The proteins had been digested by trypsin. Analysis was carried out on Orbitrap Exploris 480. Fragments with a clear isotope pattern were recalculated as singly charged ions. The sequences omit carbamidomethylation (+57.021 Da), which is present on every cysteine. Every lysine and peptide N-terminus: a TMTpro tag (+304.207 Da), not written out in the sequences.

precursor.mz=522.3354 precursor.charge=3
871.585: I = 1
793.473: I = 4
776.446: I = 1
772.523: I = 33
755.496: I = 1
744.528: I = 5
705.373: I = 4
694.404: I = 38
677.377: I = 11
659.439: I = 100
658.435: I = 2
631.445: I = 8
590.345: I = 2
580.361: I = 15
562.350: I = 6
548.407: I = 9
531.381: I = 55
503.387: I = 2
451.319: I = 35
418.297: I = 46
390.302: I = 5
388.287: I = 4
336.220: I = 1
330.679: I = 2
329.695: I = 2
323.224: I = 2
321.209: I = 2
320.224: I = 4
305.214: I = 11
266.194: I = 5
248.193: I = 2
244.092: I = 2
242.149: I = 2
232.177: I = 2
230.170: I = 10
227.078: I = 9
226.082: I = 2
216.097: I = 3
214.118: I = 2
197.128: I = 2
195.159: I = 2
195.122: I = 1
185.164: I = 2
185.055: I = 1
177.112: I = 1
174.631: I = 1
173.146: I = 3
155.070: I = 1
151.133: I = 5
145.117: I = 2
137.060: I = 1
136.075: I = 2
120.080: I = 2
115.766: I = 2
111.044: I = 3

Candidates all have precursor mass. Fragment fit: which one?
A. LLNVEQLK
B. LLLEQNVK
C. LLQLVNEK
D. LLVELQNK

Answer C: LLQLVNEK.

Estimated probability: 0.99
Marked peaks: 214.118 = internal-VN | 216.097 = internal-NE-CO | 226.082 = internal-NE-H2O | 242.149 = internal-LQ | 244.092 = internal-NE | 305.214 = intact tag | 390.302 = a1 | 418.297 = b1 | 451.319 = y1 | 503.387 = a2 | 531.381 = b2 | 562.350 = y2-H2O | 580.361 = y2 | 631.445 = a3 | 659.439 = b3 | 677.377 = y3-NH3 | 694.404 = y3 | 744.528 = a4 | 755.496 = b4-NH3 | 772.523 = b4 | 776.446 = y4-NH3 | 793.473 = y4 | 871.585 = b5